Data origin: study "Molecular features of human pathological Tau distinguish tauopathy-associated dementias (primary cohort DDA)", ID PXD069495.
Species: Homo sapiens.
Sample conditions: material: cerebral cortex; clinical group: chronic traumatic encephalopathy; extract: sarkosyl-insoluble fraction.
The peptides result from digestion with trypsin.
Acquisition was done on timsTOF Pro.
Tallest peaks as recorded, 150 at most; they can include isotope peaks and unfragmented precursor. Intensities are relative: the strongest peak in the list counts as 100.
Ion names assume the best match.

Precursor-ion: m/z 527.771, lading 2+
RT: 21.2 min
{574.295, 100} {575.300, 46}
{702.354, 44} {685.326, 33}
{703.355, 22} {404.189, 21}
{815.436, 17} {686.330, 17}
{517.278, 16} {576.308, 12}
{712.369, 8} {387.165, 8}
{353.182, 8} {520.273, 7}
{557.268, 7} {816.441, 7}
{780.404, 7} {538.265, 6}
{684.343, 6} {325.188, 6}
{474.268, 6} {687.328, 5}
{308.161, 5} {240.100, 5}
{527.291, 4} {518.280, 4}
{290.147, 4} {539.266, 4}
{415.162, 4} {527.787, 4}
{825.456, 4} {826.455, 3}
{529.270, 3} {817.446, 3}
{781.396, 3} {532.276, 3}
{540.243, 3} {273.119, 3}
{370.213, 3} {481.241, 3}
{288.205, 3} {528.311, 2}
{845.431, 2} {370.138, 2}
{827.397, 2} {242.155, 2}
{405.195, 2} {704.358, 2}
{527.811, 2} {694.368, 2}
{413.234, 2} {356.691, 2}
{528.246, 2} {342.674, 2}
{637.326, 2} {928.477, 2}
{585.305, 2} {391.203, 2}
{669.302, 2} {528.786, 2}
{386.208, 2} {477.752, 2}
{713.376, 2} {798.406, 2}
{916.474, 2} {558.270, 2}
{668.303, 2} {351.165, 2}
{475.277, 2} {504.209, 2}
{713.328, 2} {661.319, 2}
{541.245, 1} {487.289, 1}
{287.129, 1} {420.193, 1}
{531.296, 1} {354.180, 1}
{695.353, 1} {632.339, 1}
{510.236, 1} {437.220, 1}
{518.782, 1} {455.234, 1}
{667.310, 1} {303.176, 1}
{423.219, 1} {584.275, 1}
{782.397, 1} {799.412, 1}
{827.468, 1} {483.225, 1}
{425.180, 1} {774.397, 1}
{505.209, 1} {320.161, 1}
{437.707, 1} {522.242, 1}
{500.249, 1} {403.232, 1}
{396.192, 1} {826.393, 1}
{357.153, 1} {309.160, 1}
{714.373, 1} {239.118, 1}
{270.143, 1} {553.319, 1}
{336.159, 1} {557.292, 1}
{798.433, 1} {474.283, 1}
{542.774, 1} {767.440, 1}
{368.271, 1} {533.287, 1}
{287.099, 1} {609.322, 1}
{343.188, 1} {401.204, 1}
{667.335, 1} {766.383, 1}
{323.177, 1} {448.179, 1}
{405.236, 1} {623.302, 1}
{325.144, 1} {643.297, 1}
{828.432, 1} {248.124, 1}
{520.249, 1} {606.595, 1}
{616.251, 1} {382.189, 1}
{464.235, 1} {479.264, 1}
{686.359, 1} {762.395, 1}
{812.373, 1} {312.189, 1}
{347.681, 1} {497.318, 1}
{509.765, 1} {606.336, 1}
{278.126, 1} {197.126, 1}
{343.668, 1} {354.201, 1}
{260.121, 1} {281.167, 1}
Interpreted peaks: 240.100 [b2+], 273.119 [y2-NH3+], 290.147 [y2+], 325.188 [a3+], 336.159 [b3-NH3+], 342.674 [y6-H2O++], 353.182 [b3+], 387.165 [y3-NH3+], 404.189 [y3+], 405.195 [y3+ iso1], 481.241 [b4+], 500.249 [y4-NH3+], 517.278 [y4+], 518.280 [y4+ iso1], 520.249 [b5-H2O+], 538.265 [b5+], 539.266 [b5+ iso1], 557.268 [y5-NH3+], 558.270 [y5-NH3+ iso1], 574.295 [y5+], 575.300 [y5+ iso1], 576.308 [y5+ iso2], 684.343 [y6-H2O+], 685.326 [y6-NH3+], 686.330 [y6-NH3+ iso1], 687.328 [y6-NH3+ iso2], 702.354 [y6+], 703.355 [y6+ iso1], 704.358 [y6+ iso2], 798.406 [y7-NH3+], 799.412 [y7-NH3+ iso1], 815.436 [y7+], 816.441 [y7+ iso1], 817.446 [y7+ iso2]
Sequence: (pyro)-EQLQGLNDR
Match probability: 0.75
Also possible: anything else (prob. 0.25)
Precursor neutral mass: 1053.527 Da